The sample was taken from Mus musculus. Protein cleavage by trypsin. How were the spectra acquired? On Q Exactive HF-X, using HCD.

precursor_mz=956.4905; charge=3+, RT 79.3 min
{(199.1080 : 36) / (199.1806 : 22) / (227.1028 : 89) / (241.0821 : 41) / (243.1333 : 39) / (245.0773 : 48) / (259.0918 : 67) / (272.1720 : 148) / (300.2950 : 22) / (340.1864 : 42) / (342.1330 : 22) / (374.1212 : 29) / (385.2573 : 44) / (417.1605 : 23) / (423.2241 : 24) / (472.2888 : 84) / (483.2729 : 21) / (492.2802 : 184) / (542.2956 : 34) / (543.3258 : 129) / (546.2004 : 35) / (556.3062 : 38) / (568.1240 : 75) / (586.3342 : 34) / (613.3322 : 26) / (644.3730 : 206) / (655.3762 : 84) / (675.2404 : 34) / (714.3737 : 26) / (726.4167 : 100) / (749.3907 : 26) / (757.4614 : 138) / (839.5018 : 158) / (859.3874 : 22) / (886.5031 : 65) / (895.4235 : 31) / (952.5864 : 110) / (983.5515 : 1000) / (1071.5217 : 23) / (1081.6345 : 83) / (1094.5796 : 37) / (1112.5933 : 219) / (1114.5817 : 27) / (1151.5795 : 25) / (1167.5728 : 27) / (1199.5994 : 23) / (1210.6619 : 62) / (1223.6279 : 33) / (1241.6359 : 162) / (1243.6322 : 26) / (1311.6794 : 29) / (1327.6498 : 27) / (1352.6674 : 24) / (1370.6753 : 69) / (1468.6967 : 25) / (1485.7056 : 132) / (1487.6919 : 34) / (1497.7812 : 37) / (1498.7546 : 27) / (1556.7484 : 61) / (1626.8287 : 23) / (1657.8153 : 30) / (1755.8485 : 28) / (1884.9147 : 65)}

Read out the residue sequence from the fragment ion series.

Precursor m/z 956.4905, charge 3+, neutral mass 2866.450 Da.

y series, read from the C-terminus, beginning at water plus a proton (19.018):
y2 272.1720: +253.1542 = possibly P + R
y3 385.2573: +113.0853 = L/I
y4 472.2888: +87.0315 = S
y5 543.3258: +71.0370 = A
y6 644.3730: +101.0472 = T
y7 757.4614: +113.0884 = L/I
y8 886.5031: +129.0417 = E
y9 983.5515: +97.0484 = P
y10 1112.5933: +129.0418 = E
y11 1241.6359: +129.0426 = E
y12 1370.6753: +129.0394 = E
y13 1485.7056: +115.0303 = D
y14 1556.7484: +71.0428 = A
y15 1657.8153: +101.0669 = T
The whole peptide (MH+) lies 1209.64 above the last y ion, matching a gap, not read here

Stepping through the b ions from the N-terminus, beginning from a proton (1.007):
b 556.3062: +555.2989 = a gap, not read here
b 655.3762: +99.0700 = V
b 726.4167: +71.0405 = A
b 839.5018: +113.0851 = L/I
b 952.5864: +113.0846 = L/I
b 1081.6345: +129.0481 = E
b 1210.6619: +129.0274 = E
b 1497.7812: +287.1193 = possibly T + W
b 1626.8287: +129.0475 = E
b 1884.9147: +258.0860 = tentatively E + E

So far the sequence reads <555.2989>VALLEETADEEEPELTASL<253.1542>, with masses in place of the unread parts. L = Leu or Ile.

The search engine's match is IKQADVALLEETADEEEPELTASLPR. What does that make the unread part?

555.2989 Da is IKQAD, whose residues add up to 555.302.
253.1542 Da is PR, whose residues add up to 253.154.
The whole peptide comes to 2866.445 Da, against 2866.450 measured.

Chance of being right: 0.99
Fragment matches: int EP-CO = 199.1080; int EP = 227.1028; int EE-H2O = 241.0821; int LE = 243.1333; int DE = 245.0773; int EE = 259.0918; y2 = 272.1720; int PEL = 340.1864; int DEE = 374.1212; y3 = 385.2573; int ETAD = 417.1605; y4 = 472.2888; y9-H2O 2+ = 483.2729; y9 2+ = 492.2802; y5 = 543.3258; b5 = 556.3062; y6 = 644.3730; b6 = 655.3762; b7 = 726.4167; b14 2+ = 749.3907; y7 = 757.4614; b8 = 839.5018; y8 = 886.5031; b9 = 952.5864; y9 = 983.5515; y19 2+ = 1071.5217; b10 = 1081.6345; y10-H2O = 1094.5796; y10 = 1112.5933; b11 = 1210.6619; y11-H2O = 1223.6279; y11 = 1241.6359; y12-H2O = 1352.6674; y12 = 1370.6753; y13-NH3 = 1468.6967; y13 = 1485.7056; b14 = 1497.7812; y14 = 1556.7484; b15 = 1626.8287; y15 = 1657.8153; b16 = 1755.8485; b17 = 1884.9147